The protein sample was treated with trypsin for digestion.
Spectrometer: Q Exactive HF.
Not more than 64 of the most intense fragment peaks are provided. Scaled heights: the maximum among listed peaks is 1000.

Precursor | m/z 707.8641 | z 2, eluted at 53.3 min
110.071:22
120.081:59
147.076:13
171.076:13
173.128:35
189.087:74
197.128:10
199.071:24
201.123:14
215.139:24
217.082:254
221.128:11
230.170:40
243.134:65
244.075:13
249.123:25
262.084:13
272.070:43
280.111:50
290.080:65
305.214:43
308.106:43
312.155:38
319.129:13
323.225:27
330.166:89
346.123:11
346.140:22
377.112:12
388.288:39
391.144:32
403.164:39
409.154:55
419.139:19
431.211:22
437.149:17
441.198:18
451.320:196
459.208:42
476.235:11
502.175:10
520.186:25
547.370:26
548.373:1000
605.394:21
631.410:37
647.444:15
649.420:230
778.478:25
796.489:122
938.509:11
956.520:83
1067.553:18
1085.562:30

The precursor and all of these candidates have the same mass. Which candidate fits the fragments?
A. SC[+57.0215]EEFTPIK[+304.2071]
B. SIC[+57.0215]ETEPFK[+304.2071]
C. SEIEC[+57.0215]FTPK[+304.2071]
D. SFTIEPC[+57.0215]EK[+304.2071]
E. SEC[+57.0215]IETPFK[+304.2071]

C, SEIEC[+57.0215]FTPK[+304.2071]. The b and y ions that match come to 2 for A, 2 for B, 9 for C, 1 for D and 4 for E.

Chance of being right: 99%
What each peak is: 451.320 = y1; 548.373 = y2; 649.420 = y3; 796.489 = y4; 956.520 = y5; 1085.562 = y6; 217.082 = b2; 330.166 = b3; 459.208 = b4; 631.410 = y3-18; 778.478 = y4-18; 938.509 = y5-18; 1067.553 = y6-18; 199.071 = b2-18; 312.155 = b3-18; 441.198 = b4-18; 189.087 = a2; 431.211 = a4; 215.139 = EI-28 internal; 221.128 = FT-28 internal; 243.134 = EI internal; 249.123 = FT internal; 262.084 = EC[+57.0215]-28 internal; 272.070 = EC[+57.0215]-18 internal; 280.111 = C[+57.0215]F-28 internal; 290.080 = EC[+57.0215] internal; 308.106 = C[+57.0215]F internal; 391.144 = C[+57.0215]FT-18 internal; 403.164 = IEC[+57.0215] internal; 409.154 = C[+57.0215]FT internal; 419.139 = EC[+57.0215]F-18 internal; 437.149 = EC[+57.0215]F internal; 120.081 = F immonium; 305.214 = whole tag